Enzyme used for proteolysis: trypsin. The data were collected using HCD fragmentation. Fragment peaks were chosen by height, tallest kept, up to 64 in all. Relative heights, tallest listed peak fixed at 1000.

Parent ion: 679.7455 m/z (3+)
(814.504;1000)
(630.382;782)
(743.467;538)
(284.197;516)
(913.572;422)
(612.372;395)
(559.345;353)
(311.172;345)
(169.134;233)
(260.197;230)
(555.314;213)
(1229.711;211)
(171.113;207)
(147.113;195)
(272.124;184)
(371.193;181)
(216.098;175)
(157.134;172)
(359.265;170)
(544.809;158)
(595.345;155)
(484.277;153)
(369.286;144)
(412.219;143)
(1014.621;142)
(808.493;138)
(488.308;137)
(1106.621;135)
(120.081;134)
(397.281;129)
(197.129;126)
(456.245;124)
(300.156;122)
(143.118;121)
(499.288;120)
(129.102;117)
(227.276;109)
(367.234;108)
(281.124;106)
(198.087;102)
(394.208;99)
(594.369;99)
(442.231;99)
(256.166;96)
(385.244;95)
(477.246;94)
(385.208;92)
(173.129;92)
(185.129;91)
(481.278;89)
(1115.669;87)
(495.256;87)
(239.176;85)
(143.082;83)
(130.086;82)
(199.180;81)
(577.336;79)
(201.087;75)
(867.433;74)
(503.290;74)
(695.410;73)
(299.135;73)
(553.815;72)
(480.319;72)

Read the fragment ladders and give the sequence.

The precursor ion (m/z 679.7455, charge 3+) has a neutral mass of 2036.215 Da.

y series from the C-terminal end, starting value H2O + H+ (19.018):
y1 147.113: +128.095 = K
y2 260.197: +113.084 = L/I
y3 359.265: +99.068 = V
y4 488.308: +129.043 = E
y5 559.345: +71.037 = A
y6 630.382: +71.037 = A
y7 743.467: +113.085 = L/I
y8 814.504: +71.037 = A
y9 913.572: +99.068 = V
y10 1014.621: +101.049 = T
y11 1115.669: +101.048 = T
y12 1229.711: +114.042 = N
From the last y ion to the whole peptide (MH+): 807.51 = an unread stretch

The b series goes from the N-terminus, and its starting value is a proton (1.007):
b2 171.113: +170.106 = possibly A + V, or G + L/I
b3 284.197: +113.084 = L/I
b4 397.281: +113.084 = L/I
b6 612.372: +215.091 = possibly N + T, or Q + S
b8 808.493: +196.121 = possibly P + V

Reading, N- to C-terminus: (170.106 Da)LL(215.091 Da)(196.121 Da)NTTVALAAEVLK (unresolved stretches are given as masses). Each L may be isoleucine.

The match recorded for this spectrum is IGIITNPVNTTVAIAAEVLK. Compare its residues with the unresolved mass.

IG accounts for the 170.106 gap (calc. 170.106).
TN accounts for the 215.091 gap (calc. 215.091).
PV accounts for the 196.121 gap (calc. 196.121).
The peptide's calculated mass is 2036.188 Da.

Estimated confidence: 90%
Ions assigned: 814.504 y8; 630.382 y6; 743.467 y7; 284.197 b3; 913.572 y9; 612.372 b6; 559.345 y5; 311.172 internal-NPV; 169.134 internal-PV-CO; 260.197 y2; 1229.711 y12; 171.113 b2; 147.113 y1; 272.124 internal-AAE; 371.193 internal-AAEV; 216.098 internal-TN; 157.134 internal-AI-CO; 359.265 y3; 595.345 b6-NH3; 369.286 a4; 412.219 internal-TNPV; 1014.621 y10; 808.493 b8; 488.308 y4; 1106.621 b11-H2O; 397.281 b4; 197.129 internal-PV; 300.156 internal-AEV; 143.118 a2; 129.102 y1-H2O; 198.087 internal-TN-H2O; 256.166 internal-AIA; 385.244 internal-GIIT; 385.208 internal-IAAE; 185.129 internal-AI; 1115.669 y11; 143.082 internal-AA; 130.086 y1-NH3; 201.087 internal-AE; 480.319 b5-H2O